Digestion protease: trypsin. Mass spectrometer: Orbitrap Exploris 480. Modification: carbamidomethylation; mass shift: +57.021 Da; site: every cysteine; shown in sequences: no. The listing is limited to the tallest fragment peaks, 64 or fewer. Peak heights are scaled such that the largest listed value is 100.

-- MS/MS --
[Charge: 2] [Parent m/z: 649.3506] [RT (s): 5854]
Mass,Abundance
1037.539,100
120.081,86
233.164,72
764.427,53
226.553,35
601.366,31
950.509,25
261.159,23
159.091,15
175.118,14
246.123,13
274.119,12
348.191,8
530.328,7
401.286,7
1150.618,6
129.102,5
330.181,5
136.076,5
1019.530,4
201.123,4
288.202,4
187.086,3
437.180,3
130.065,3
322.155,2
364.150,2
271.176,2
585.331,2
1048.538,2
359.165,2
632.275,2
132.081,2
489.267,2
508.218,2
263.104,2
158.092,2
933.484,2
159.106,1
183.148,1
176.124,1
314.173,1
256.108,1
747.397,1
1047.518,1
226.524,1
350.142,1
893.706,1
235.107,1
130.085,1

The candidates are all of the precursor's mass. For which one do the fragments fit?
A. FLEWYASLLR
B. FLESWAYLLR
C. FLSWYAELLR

C fits best. How many b and y ions match? 6 for A, 6 for B and 11 for C.

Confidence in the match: almost certain, 99%
Labelled peaks: y8 1037.539 | F immonium 120.081 | a2 233.164 | y6 764.427 | y5 601.366 | y7 950.509 | b2 261.159 | W immonium 159.091 | y1 175.118 | int SW-CO 246.123 | int SW 274.119 | b3 348.191 | y4 530.328 | y3 401.286 | y9 1150.618 | b3-H2O 330.181 | Y immonium 136.076 | y8-H2O 1019.530 | int LS 201.123 | y2 288.202 | int SWY 437.180 | int YAE 364.150 | y2-NH3 271.176 | int SWYA 508.218 | y1-NH3 158.092 | y7-NH3 933.484 | y1 isotope 176.124 | int AEL 314.173 | int SW-H2O 256.108 | y6-NH3 747.397 | int YA 235.107